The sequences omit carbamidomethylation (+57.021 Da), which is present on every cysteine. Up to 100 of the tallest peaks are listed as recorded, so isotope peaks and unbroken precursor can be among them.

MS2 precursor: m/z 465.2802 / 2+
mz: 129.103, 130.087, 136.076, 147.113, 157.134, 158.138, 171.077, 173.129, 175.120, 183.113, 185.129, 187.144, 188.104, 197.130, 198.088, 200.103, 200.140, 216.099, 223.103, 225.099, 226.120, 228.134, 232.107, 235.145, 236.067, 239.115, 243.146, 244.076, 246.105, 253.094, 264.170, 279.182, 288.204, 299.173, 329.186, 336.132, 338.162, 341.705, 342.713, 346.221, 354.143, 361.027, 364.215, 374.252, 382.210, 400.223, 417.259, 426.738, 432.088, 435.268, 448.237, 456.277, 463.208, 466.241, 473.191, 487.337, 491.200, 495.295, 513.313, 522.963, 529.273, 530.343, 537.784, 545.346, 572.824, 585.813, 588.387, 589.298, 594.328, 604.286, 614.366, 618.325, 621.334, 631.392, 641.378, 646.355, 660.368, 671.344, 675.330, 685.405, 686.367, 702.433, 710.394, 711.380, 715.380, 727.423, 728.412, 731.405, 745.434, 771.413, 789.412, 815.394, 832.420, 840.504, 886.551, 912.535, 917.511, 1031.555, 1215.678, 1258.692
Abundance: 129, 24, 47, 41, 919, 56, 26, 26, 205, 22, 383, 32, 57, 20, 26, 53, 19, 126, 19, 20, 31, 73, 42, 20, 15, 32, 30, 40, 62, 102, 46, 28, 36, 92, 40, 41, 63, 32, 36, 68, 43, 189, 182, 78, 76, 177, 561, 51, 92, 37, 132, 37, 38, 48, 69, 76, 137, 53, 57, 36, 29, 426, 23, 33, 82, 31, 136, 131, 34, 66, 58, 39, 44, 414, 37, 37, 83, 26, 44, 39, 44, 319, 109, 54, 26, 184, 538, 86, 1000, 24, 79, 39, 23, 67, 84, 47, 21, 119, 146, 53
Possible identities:
  ALNTLAK(+43.01)R (confidence 90%)
Error: +0.5 ppm; Protein match: Uncharacterized protein (HWQ14_14500, A0A7H8UG22); Position in protein: 339-346; Taxon: Enterobacter cloacae; Measured neutral mass: 928.546 Da; Order taken from the database: A1-L2
Peak labels:
175.120: y1 +R
346.221: y2 +K(+43.01)
417.259: y3 +A
530.343: y4 +L
631.392: y5 +T
745.434: y6 +N
185.129: b2 +AL
299.173: b3 +N
400.223: b4 +T
614.366: y5-NH3
727.423: y6-H2O
728.412: y6-NH3
364.215: y6-H2O++
840.504: y7-H2O
382.210: b4-H2O
495.295: b5-H2O
157.134: a2
456.277: parent-H2O++
188.104: int. NT-CO
198.088: int. NT-H2O
200.140: int. LN-CO
216.099: int. NT
228.134: int. LN
243.146: int. AK(+43.01)
329.186: int. LNT
158.138: a2 isotope

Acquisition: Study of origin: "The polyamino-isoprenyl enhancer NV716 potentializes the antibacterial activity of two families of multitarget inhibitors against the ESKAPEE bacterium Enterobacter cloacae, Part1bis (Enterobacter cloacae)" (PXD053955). The biological source of the sample is Enterobacter cloacae. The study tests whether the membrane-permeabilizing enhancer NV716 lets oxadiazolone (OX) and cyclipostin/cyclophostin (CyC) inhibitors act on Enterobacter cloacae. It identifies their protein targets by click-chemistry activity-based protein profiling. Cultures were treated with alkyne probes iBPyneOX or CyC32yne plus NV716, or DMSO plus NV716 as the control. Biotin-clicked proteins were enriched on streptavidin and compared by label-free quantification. Cells treated overnight with probe plus NV716 were bead-lysed, clicked to desthiobiotin-PEG3-azide and enriched on streptavidin. Proteins ran briefly into a NuPAGE gel and were trypsin digested. LC-MS/MS ran on a Q Exactive Plus with HCD, label-free quantification. The sample: strain: ATCC 23355; material: cell lysate; extract: streptavidin enrichment of click-labelled proteins. The digestion used trypsin. The instrument was Q Exactive Plus. Note that fragments of known charge are reported as if singly charged.